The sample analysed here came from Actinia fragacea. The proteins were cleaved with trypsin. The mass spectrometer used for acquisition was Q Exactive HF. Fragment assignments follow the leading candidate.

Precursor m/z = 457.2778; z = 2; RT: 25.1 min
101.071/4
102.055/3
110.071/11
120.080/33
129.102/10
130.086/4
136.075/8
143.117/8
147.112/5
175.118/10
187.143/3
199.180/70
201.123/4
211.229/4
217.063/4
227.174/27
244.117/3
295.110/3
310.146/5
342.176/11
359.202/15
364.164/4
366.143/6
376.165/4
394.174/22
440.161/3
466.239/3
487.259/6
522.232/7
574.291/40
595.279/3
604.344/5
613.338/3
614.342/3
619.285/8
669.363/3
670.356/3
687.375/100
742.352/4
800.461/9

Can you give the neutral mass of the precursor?
912.541 Da, from (m/z − 1.00728) × 2.

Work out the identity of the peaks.
m/z 175.118: y1
m/z 359.202: y3
m/z 487.259: y4
m/z 574.291: y5
m/z 687.375: y6
m/z 800.461: y7
m/z 227.174: b2
m/z 342.176: y3-NH3
m/z 669.363: y6-H2O
m/z 199.180: a2
m/z 201.123: int(LS)
m/z 101.071: imm(Q)

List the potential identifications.
LILSQPSR (confident, 99%)